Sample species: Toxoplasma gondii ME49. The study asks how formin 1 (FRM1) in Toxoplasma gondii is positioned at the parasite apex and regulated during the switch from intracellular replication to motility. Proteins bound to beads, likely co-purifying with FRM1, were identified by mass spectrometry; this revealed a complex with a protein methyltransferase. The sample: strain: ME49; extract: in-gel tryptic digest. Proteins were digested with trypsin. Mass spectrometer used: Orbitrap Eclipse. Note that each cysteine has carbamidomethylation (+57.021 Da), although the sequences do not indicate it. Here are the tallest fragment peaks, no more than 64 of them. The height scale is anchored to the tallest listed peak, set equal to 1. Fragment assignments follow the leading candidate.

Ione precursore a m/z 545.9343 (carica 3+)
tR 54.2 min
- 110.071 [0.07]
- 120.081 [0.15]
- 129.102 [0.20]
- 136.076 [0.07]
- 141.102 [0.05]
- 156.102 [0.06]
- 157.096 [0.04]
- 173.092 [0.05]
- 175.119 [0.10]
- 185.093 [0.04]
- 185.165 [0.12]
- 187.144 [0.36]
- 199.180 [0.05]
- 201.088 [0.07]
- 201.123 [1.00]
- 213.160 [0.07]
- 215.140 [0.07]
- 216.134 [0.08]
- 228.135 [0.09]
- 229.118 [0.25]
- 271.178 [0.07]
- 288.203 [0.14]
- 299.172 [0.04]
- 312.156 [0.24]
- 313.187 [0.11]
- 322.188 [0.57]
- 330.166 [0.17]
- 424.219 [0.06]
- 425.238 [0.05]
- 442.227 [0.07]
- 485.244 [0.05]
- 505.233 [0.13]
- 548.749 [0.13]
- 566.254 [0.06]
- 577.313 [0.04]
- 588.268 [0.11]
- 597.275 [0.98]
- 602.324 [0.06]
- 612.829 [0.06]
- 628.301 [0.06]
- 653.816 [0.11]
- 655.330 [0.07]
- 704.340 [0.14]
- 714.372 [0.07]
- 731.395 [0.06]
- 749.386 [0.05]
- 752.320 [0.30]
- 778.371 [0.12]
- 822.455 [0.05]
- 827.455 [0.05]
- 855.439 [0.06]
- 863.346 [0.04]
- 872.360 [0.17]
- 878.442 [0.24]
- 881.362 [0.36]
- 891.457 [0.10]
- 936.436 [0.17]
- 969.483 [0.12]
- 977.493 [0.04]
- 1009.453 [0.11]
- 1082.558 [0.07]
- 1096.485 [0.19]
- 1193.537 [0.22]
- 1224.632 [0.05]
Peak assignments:
175.119 y(1)
322.188 y(2)
566.254 y(4)
752.320 y(6)
881.362 y(7)
1009.453 y(8)
505.233 y(8)²⁺
1096.485 y(9)
548.749 y(9)²⁺
1193.537 y(10)
597.275 y(10)²⁺
653.816 y(11)²⁺
704.340 y(12)²⁺
229.118 b(2)
330.166 b(3)
863.346 y(7)-H2O
588.268 y(10)-H2O²⁺
312.156 b(3)-H2O
425.238 b(4)-H2O
201.123 a(2)
157.096 int(PS-CO)
185.093 int(PS)
187.144 int(IT-CO)
215.140 int(IT)
216.134 int(SK)
313.187 int(PSK)
442.227 int(PSKE)
120.081 imm(F)
Assignment: DITLPSKEGEEDFR - secure
Molecular formula: C70H110N18O27
Backbone bonds with an ion: 10 of 13
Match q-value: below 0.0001
Protein's organism: Toxoplasma gondii
Observed mass: 1634.781 Da